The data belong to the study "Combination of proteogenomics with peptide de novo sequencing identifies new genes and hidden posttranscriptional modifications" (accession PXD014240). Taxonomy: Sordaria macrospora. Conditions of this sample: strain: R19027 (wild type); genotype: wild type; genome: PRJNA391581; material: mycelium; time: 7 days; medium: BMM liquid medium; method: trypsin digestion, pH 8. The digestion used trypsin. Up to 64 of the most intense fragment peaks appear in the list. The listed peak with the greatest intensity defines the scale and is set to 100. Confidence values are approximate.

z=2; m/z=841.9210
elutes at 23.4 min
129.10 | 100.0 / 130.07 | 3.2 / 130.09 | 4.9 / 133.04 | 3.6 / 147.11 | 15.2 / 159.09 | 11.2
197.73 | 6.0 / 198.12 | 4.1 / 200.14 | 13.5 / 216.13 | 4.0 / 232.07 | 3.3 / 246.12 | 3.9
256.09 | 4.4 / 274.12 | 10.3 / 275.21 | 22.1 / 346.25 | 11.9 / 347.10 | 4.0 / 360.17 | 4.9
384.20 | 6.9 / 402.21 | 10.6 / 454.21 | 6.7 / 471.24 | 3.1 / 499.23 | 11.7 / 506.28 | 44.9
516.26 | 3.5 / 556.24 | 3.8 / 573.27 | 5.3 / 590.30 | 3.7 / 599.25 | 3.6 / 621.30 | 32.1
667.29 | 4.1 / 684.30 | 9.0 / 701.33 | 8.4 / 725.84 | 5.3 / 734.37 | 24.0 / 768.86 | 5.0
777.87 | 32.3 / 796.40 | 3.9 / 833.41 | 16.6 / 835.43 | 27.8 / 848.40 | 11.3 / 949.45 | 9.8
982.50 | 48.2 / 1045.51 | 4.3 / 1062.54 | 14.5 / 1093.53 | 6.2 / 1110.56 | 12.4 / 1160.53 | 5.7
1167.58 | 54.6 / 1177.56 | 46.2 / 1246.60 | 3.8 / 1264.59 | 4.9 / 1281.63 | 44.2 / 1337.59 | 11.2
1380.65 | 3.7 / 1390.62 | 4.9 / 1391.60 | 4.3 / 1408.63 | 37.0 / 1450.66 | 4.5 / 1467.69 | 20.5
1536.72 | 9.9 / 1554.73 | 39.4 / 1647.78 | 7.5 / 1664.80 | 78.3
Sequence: KSWNGQFTIDC[Carbamidomethyl]AKK
Estimated probability: 99%
Next best: n/a
Modified residues: carbamidomethylation on C11 | Chemical formula: C74H115N21O22S | Calculated mass: 1681.8246 Da | Error: +1.7 ppm | Share of listed intensity explained: 83% | Backbone bonds with an ion: 13 of 13 | Species: Sordaria macrospora | Precursor neutral mass: 1681.827 Da | Order taken from the database: none
Annotation: 147.11 -> y1; 275.21 -> y2; 346.25 -> y3; 506.28 -> y4; 621.30 -> y5; 835.43 -> y7; 982.50 -> y8; 1110.56 -> y9; 1167.58 -> y10; 1281.63 -> y11; 1467.69 -> y12; 1554.73 -> y13; 777.87 -> y13 2+; 216.13 -> b2; 402.21 -> b3; 516.26 -> b4; 701.33 -> b6; 848.40 -> b7; 949.45 -> b8; 1062.54 -> b9; 1177.56 -> b10; 1337.59 -> b11; 1408.63 -> b12; 1536.72 -> b13; 768.86 -> b13 2+; 129.10 -> y1-H2O; 130.09 -> y1-NH3; 1093.53 -> y9-NH3; 1264.59 -> y11-NH3; 725.84 -> y12-NH3 2+; 198.12 -> b2-H2O; 384.20 -> b3-H2O; 499.23 -> b4-NH3; 556.24 -> b5-NH3; 684.30 -> b6-NH3; 1045.51 -> b9-NH3; 1160.53 -> b10-NH3; 1390.62 -> b12-H2O; 1391.60 -> b12-NH3; 833.41 -> precursor-NH3 2+; 200.14 -> int. AK; 232.07 -> int. C[Carbamidomethyl]A; 246.12 -> int. SW-CO; 274.12 -> int. SW; 347.10 -> int. DC[Carbamidomethyl]A; 360.17 -> int. C[Carbamidomethyl]AK; 133.04 -> C(cam) immonium; 159.09 -> W immonium